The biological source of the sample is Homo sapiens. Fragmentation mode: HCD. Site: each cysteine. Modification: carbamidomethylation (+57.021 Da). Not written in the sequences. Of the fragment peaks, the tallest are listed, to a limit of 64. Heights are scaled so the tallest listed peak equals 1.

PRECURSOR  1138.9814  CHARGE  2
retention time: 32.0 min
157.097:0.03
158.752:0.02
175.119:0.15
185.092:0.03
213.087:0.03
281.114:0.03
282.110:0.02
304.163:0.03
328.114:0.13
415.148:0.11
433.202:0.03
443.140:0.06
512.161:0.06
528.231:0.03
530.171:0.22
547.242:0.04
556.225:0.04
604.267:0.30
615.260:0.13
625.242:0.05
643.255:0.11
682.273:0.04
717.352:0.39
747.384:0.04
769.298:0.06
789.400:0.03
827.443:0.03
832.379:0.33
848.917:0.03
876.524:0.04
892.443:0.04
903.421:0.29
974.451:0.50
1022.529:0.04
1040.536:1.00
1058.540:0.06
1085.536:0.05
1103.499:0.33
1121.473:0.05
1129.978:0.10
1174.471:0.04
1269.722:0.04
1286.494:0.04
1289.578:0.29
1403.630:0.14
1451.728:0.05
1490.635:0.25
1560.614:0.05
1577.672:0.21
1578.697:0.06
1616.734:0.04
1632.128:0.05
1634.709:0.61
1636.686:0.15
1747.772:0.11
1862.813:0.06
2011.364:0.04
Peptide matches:
- SPDDDLGSSNWEAADLGNEER [99%]
Chemical formula: C92H137N27O41 | Calculated monoisotopic mass: 2275.9465 Da | Error: +0.8 ppm | Share of listed intensity explained: 74%
Explained peaks:
a2: 157.097
y1: 175.119
b2: 185.092
int PD: 213.087
b3-18: 282.110
y2: 304.163
int PDD: 328.114
b4: 415.148
y3: 433.202
int PDDD: 443.140
b5-18: 512.161
b5: 530.171
y4: 547.242
int PDDDL: 556.225
y5: 604.267
a6: 615.260
b6-18: 625.242
b6: 643.255
b7-18: 682.273
y6: 717.352
b8-18: 769.298
y7: 832.379
y8: 903.421
y9: 974.451
y10: 1103.499
p-18^2+: 1129.978
b11: 1174.471
b12-17: 1286.494
y11: 1289.578
y12: 1403.630
y13: 1490.635
b15: 1560.614
y14: 1577.672
y15: 1634.709
y16: 1747.772
y17: 1862.813